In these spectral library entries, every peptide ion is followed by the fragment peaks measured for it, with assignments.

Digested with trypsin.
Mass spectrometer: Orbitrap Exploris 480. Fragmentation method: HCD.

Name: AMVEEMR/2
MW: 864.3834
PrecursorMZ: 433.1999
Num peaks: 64
101.071 4
104.053 4 imm(M)
115.087 4
119.049 5
120.081 2
127.087 39
129.102 24
130.087 4
136.076 42
147.044 5
147.113 7
171.114 3
173.129 4
175.090 44 a2
175.118 5 y1
183.113 9
186.124 8
199.109 3
201.124 12 internal-VE-CO
203.086 23 b2
203.121 6
212.103 2
213.106 2
215.140 11
226.119 3
229.119 2 internal-VE
233.150 25
248.161 4
289.133 3 y2-NH3
296.197 17
306.160 14 y2
306.649 3
316.187 4
332.161 4 y5++
333.195 2
334.196 4
340.164 3
343.187 4
345.214 14
363.687 4
391.199 2
415.257 6
417.191 2 y3-H2O
435.202 15 y3
442.231 2
448.222 7
459.258 7
479.246 2
496.258 3
546.237 3 y4-H2O
564.245 54 y4
566.800 2
567.294 2
570.292 4
594.268 3
611.282 7
612.285 8
646.286 2 y5-NH3
649.333 2
650.335 4
663.313 100 y5
684.369 7
685.372 9
794.355 9 y6
Probability: 99%

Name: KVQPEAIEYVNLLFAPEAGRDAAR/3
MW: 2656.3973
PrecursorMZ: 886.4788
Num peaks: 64
101.072 4 imm(Q)
120.082 5 imm(F)
127.960 5
128.016 4
129.103 25
159.093 4
169.135 6
175.120 14 y1
195.114 7
212.141 17
228.137 5
311.210 9
312.156 5
317.195 9 y3
338.221 14 b3-H2O
339.209 5 b3-NH3
356.232 22 b3
409.175 6
601.411 7
617.312 15
714.497 9
718.363 6
750.904 5 y14++
768.072 5 y21+++
789.401 6
793.421 15
800.429 8 y15++
802.394 4
804.760 19
805.086 34
830.409 22
877.457 10
877.946 18
880.802 6 parent-NH3+++
881.136 13 parent-NH3+++ iso1
881.975 8 y16++
882.466 11
922.473 9
922.964 12
946.494 22 y17++
957.577 5
979.983 13
980.477 29
1003.032 12 y18++
1003.540 16 y18++ iso1
1029.528 6
1038.559 8 y19++
1039.038 11
1069.537 4
1078.042 24
1103.068 5 y20++
1143.081 4 y21-NH3++
1151.601 100 y21++
1153.084 20
1155.594 7
1171.622 5
1207.130 8 y22-NH3++
1207.612 11
1215.629 9 y22++
1216.134 20 y22++ iso1
1242.647 5
1265.172 11 y23++
1266.186 12
1388.745 10
Probability: 99%

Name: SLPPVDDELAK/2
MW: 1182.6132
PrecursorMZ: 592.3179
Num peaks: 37
127.087 2
129.103 4 y1-H2O
130.087 2 y1-NH3
147.114 4 y1
155.083 3
169.134 1
173.129 13 a2
201.125 5 b2
218.151 2 y2
244.166 1
254.151 2
294.184 1 internal-PPV
331.235 1 y3
409.212 1 internal-PPVD
443.732 16 y8++
460.278 2 y4
478.260 1
492.258 100 y9++
524.239 2 internal-PPVDD
547.300 1
575.306 1 y5
653.282 3 internal-PPVDDE
654.397 1
669.314 1 internal-PVDDEL
683.452 4
690.334 3 y6
766.363 3
771.385 1 y7-H2O
784.497 2
789.405 3 y7
837.406 5
842.432 1
855.410 1
886.457 20 y8
931.570 4
983.511 13 y9
1030.628 1
Probability: 99%

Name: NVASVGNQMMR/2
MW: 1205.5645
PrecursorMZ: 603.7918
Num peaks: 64
102.494 2
110.380 1
110.388 3
110.499 3
112.087 2 imm(R-NH3)
120.081 4
127.087 6
129.103 4
130.087 3
141.103 10
147.113 5
159.077 1 internal-AS
159.113 2 internal-SV-CO
169.098 10 internal-SV-H2O
171.113 2 internal-VA
175.121 11 y1
186.125 100 a2
187.109 2 internal-SV
197.093 2 b2-NH3
214.120 52 b2
226.119 4
240.135 5
267.144 1 b3-H2O
268.130 5 b3-NH3
269.161 2
272.172 1
285.157 19 b3
291.566 1
294.184 6
306.159 4 y2
312.169 17
329.193 3
354.178 10 b4-H2O
372.188 4 b4
401.285 1
418.199 2 y7++
437.199 4 y3
443.732 2
453.243 1 b5-H2O
454.748 3
476.264 2
565.270 2 y4
567.252 1
586.276 5
587.257 3
595.300 4
679.302 7 y5
719.292 5 y6-NH3
736.327 51 y6
737.177 2
801.372 6
806.327 1
835.397 21 y7
914.455 6
922.428 53 y8
975.447 4 y9-H2O
976.433 5 y9-NH3
993.466 92 y9
1033.521 3
1061.534 6
1062.512 2
1077.517 2
1094.564 1
1102.509 6
Probability: 99%

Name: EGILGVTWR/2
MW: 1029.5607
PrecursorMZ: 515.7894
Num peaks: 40
105.085 2
112.669 3
120.081 5
129.103 9
141.066 2
147.113 2
169.062 5 b2-H2O
171.113 3 internal-GI
175.121 8 y1
187.072 21 b2
199.185 3
200.069 2
201.127 3 internal-VT
228.943 2
254.152 8
272.164 5 a3
282.148 6 b3-H2O
288.205 5
300.157 12 b3
344.178 4 y2-NH3
361.205 5
395.234 3 b4-H2O
403.149 2
445.219 3 y3-NH3
448.218 2
452.254 7 b5-H2O
462.248 21 y3
561.317 14 y4
576.281 3
601.318 2 y5-NH3
618.339 100 y5
658.840 3
675.350 3
731.424 58 y6
731.546 1
731.594 2
774.493 3
804.391 6
901.526 3 y8
932.486 3
Probability: 99%